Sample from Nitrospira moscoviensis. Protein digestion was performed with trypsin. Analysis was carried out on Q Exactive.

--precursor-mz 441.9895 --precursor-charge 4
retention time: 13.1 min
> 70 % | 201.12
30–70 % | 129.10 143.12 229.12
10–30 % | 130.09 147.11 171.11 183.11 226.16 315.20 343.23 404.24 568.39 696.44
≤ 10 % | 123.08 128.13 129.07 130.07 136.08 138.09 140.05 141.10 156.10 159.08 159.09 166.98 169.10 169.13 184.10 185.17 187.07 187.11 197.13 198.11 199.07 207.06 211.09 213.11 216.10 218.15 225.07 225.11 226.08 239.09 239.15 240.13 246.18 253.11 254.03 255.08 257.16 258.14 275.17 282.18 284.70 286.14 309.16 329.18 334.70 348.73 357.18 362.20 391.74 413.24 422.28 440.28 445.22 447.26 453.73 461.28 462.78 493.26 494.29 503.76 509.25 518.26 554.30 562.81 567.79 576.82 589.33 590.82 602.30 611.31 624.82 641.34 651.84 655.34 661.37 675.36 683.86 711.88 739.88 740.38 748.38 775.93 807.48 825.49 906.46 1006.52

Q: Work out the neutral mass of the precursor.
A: 1763.929 Da [(m/z − 1.00728) × 4].

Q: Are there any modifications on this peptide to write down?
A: No reportable modification.

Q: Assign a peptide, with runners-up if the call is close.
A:
1. GLVENQHRLEQVSQK - confident, 99%

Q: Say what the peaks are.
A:
- y1-H2O, 129.10
- y1-NH3, 130.09
- y2++, 138.09
- a2, 143.12
- y1, 147.11
- b2, 171.11
- y2-H2O, 257.16
- y2-NH3, 258.14
- y2, 275.17
- internal EQV, 357.18
- y3, 362.20
- y4, 461.28
- y8++, 494.29
- y9-NH3++, 554.30
- y9++, 562.81
- y5, 589.33
- y11-NH3++, 675.36
- y11++, 683.86
- y12-NH3++, 739.88
- y12-NH3++ M+1, 740.38
- y12++, 748.38

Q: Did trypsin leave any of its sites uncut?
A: 1, after R8.